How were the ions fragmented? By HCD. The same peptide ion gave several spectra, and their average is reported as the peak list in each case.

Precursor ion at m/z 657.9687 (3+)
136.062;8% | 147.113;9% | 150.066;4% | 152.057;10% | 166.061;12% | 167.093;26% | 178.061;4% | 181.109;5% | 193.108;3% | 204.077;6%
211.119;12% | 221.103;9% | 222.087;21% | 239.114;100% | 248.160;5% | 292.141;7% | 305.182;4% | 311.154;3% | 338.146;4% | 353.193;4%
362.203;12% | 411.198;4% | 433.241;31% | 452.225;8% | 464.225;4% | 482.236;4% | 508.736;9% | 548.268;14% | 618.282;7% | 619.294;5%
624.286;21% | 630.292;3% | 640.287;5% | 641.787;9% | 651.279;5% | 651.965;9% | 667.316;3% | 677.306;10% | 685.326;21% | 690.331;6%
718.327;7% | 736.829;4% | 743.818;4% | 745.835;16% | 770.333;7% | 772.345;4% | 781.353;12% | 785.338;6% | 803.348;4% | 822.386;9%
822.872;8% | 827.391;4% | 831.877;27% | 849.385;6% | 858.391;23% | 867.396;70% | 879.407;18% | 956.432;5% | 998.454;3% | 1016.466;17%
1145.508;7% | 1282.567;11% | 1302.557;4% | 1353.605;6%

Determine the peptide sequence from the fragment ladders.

The precursor, m/z 657.9687 with charge state 3+, has neutral mass 1970.884 Da.

y ions in order from the C-terminus, measured from water plus a proton (19.018):
y1 147.113: +128.095 = K
y2 248.160: +101.047 = T
y3 305.182: +57.022 = G
y4 362.203: +57.021 = G
y5 433.241: +71.038 = A
y6 548.268: +115.027 = D
y7 685.326: +137.058 = H
y8 822.386: +137.060 = H
y9 879.407: +57.021 = G
y10 1016.466: +137.059 = H
y11 1145.508: +129.042 = E
y12 1282.567: +137.059 = H
y13 1353.605: +71.038 = A
From the last y ion up to MH+: 618.29 = a stretch that the mass alone does not identify

b series from the N-terminal end, starting value H+ (1.007):
b2 239.114: +238.107 = a gap that fits H + T (order open)
b4 411.198: +172.084 = a gap that fits A + T (order open)
b5 482.236: +71.038 = A
b6 619.294: +137.058 = H
b7 690.331: +71.037 = A
b8 827.391: +137.060 = H
b9 956.432: +129.041 = E

Together the steps give {238.107}{172.084}AHAHEHGHHDAGGTK, with each open stretch written as its mass.

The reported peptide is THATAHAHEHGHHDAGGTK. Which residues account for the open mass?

238.107 = TH (calculated 238.107)
172.084 = AT (calculated 172.085)
The peptide's calculated mass is 1970.884 Da.

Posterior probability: 0.99
Interpreted peaks: 147.113 y1, 211.119 a2, 221.103 b2-H2O, 239.114 b2, 248.160 y2, 292.141 b3-H2O, 305.182 y3, 338.146 internal-AHE, 362.203 y4, 411.198 b4, 433.241 y5, 464.225 b5-H2O, 482.236 b5, 508.736 y10^2, 548.268 y6, 619.294 b6, 624.286 y18^3, 641.787 y12^2, 651.965 p-H2O^3, 667.316 y7-H2O, 677.306 y13^2, 685.326 y7, 690.331 b7, 736.829 y14-H2O^2, 745.835 y14^2, 770.333 b14^2, 772.345 y15-H2O^2, 781.353 y15^2, 822.386 y8, 822.872 y16-H2O^2, 827.391 b8, 831.877 y16^2, 858.391 y17-H2O^2, 867.396 y17^2, 879.407 y9, 956.432 b9, 998.454 y10-H2O, 1016.466 y10, 1145.508 y11, 1282.567 y12, 1353.605 y13